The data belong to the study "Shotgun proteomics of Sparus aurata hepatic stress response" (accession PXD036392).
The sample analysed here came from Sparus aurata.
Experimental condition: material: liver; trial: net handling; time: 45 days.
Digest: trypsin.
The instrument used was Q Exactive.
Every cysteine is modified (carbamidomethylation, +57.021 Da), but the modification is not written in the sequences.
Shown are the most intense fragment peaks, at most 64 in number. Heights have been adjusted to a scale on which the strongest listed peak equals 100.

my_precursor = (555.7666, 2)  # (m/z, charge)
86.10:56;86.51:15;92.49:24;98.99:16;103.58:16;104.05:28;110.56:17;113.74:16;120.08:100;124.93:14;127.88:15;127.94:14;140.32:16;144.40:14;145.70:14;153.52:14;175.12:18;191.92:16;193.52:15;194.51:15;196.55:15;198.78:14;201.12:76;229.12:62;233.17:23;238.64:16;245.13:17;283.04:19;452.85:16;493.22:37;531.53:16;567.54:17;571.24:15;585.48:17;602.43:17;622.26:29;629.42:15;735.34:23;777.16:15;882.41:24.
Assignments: 175.12 = y1+ +R | 493.22 = y4+ +CSA | 622.26 = y5+ +E | 735.34 = y6+ +L | 882.41 = y7+ +F | 229.12 = b2+ +VE | 201.12 = a2+ | 86.10 = Imm-L/I | 120.08 = Imm-F
Peptide: VEFLECSAR (prob. 99%)
Calculated monoisotopic mass: 1109.5175 Da
Precursor mass error: +1.0 ppm
Species: Sparus aurata